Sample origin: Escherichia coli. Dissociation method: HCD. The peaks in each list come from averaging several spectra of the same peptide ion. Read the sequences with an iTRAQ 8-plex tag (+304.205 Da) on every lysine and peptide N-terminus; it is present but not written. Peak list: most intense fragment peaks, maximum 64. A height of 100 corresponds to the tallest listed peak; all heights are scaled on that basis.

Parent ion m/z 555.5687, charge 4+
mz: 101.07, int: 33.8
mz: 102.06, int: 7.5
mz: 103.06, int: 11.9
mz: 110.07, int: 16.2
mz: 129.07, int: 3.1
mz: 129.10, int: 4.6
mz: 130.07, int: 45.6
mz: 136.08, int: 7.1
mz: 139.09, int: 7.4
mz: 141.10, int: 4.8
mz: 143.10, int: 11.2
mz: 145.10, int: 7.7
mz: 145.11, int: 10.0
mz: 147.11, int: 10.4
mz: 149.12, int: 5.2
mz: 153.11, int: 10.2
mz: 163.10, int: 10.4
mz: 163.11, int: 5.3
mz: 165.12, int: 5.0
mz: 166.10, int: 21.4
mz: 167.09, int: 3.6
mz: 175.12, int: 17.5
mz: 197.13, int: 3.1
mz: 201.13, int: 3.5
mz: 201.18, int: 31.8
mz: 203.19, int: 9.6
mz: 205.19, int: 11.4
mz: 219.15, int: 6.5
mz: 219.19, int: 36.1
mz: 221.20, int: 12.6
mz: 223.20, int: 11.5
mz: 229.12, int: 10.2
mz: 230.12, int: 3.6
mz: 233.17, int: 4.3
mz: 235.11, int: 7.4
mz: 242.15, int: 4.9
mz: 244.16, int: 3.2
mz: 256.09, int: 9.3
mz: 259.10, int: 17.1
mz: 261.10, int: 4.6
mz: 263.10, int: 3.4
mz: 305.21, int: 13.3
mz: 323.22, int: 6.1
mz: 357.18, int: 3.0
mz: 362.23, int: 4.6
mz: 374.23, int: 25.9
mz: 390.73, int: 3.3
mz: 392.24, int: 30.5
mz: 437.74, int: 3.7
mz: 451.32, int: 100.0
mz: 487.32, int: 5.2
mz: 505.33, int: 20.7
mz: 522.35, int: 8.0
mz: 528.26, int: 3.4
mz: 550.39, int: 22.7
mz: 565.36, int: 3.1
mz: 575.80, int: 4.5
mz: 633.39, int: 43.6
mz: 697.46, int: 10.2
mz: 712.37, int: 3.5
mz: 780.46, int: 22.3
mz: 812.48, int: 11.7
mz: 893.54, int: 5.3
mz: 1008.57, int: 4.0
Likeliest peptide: SLQFLDGTQLDFVK
Conf.: 99%
PTMs: only the fixed ones; Calculated monoisotopic mass: 2218.2459 Da; Intensity explained: 40%; Bond coverage: 10 of 13; Protein's organism: Escherichia coli
Ions assigned: Q immonium = 101.07, whole tag = 305.21, int(QLD) = 357.18, b1 = 392.24, y1 = 451.32, b2-H2O = 487.32, b2 = 505.33, y2 = 550.39, b3 = 633.39, y3 = 697.46, b4 = 780.46, y4 = 812.48, b5 = 893.54, b6 = 1008.57